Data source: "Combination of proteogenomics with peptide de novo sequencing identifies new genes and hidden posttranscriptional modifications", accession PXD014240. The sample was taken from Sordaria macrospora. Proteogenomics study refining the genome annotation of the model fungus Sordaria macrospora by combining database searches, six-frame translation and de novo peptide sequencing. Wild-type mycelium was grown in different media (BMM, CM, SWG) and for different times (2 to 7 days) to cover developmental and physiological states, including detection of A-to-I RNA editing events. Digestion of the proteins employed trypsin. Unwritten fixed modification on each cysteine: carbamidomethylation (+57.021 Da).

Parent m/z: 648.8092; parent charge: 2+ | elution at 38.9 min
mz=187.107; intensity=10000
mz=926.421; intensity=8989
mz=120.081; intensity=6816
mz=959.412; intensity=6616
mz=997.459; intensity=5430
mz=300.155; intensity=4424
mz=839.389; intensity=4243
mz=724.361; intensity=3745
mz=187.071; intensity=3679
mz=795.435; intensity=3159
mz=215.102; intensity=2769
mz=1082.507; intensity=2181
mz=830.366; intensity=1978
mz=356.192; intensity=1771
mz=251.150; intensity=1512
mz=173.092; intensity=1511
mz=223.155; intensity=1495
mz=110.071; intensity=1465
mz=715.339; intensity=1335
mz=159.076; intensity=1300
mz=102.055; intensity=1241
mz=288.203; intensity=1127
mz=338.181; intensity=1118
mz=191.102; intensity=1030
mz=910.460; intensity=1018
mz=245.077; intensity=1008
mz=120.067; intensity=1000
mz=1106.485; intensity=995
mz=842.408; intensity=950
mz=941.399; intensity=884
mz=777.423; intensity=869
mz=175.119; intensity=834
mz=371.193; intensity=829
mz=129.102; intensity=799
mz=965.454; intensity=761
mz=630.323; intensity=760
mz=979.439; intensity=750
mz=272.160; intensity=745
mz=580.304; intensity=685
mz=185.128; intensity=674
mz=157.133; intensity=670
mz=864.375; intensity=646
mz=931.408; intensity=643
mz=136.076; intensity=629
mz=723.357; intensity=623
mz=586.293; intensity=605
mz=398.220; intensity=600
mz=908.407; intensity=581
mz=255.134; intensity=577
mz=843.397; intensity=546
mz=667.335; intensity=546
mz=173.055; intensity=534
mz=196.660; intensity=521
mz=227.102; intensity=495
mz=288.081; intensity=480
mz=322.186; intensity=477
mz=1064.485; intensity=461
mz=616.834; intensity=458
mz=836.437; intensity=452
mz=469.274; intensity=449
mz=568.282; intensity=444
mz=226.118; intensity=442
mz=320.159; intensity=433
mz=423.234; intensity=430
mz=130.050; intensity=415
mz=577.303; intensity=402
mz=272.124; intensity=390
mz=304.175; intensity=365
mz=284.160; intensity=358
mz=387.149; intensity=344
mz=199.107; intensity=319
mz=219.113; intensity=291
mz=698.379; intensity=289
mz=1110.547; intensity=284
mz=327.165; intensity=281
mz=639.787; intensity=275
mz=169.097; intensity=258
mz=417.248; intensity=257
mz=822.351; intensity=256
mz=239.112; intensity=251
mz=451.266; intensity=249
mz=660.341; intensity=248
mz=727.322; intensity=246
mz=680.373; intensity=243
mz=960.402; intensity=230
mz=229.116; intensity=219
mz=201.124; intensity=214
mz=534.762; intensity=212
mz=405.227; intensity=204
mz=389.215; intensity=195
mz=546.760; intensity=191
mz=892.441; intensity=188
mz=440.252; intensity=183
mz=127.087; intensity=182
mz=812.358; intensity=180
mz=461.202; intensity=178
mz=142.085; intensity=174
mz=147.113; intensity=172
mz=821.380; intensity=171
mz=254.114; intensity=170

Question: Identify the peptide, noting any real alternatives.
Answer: DVGDDPTQIHTV (confidence 99%)

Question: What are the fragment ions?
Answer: 356.192 (y3) | 469.274 (y4) | 698.379 (y6) | 795.435 (y7) | 398.220 (y7++) | 910.460 (y8) | 1082.507 (y10) | 215.102 (b2) | 272.124 (b3) | 387.149 (b4) | 201.124 (y2-H2O) | 338.181 (y3-H2O) | 451.266 (y4-H2O) | 580.304 (y5-NH3) | 680.373 (y6-H2O) | 777.423 (y7-H2O) | 389.215 (y7-H2O++) | 892.441 (y8-H2O) | 254.114 (b3-H2O) | 187.107 (a2) | 288.081 (int(GDD)) | 327.165 (int(PTQ)) | 440.252 (int(PTQI)) | 110.071 (imm. H)

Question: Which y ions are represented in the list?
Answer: y3, y4, y6, y7, y8 and y10.

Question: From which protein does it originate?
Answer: TauD/TfdA-like domain-containing protein (SMACR_02737, A0A8S9A6P8), residues 178 to 189.

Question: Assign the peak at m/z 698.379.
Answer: The annotation at m/z 698.379 is y6, which stands for the last 6 residues (TQIHTV), charge 1+.

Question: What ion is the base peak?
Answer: That peak, m/z 187.107, is a2: the first 2 residues (DV), charge 1+, minus CO.